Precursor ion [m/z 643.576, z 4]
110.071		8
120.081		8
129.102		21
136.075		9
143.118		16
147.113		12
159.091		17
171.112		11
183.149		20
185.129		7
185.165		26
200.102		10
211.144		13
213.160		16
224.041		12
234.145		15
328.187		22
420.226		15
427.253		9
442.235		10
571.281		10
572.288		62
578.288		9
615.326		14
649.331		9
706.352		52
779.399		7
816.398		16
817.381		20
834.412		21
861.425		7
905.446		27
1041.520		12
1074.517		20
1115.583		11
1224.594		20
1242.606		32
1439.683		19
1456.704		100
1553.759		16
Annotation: b13 = 1456.704, y7 = 706.352, b11 = 1242.606, y9 = 905.446, y1-18 = 129.102, y8 = 834.412, b11-18 = 1224.594, int. PL-28 = 183.149, y8-17 = 817.381, b13-17 = 1439.683, immonium W = 159.091, a2 = 143.118, y8-18 = 816.398, b14 = 1553.759, y3 = 420.226, y2 = 234.145, int. PL = 211.144, y1 = 147.113, b9 = 1041.520, y11 = 1115.583, b2 = 171.112, int. AQ = 200.102, immonium Y = 136.075, b10^2+ = 578.288, y6 = 649.331, immonium H = 110.071, int. LA = 185.129, b7 = 779.399
Putative peptide: AVKEDHVYVNSVDPLAQGGTAWSK
Reliability: 99%
Elemental formula: C114H175N31O37; Calculated mass: 2570.2765 Da; Share of listed intensity explained: 72%; Backbone bonds with an ion: 14 of 23; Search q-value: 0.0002; Source protein: Iron-uptake system-binding protein (feuA, P40409); Measured neutral mass: 2570.275 Da; Residues whose order the peaks leave open: A1-V2, K3-V7, Y8-V9, V12-D13, G19-A21

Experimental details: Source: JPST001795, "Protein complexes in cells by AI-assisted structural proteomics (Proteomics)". Taxon: Bacillus subtilis subsp. subtilis str. 168. In-cell crosslinking mass spectrometry (DSSO crosslinker) and co-fractionation mass spectrometry were combined to identify protein–protein interactions in Bacillus subtilis 168. The interactions were then modelled with AlphaFold-Multimer. A whole-cell label-free proteome of untreated cells was used to estimate protein abundance. Sample details: strain: 168. The peptides come from proteins digested with trypsin. These spectra were measured on Q Exactive.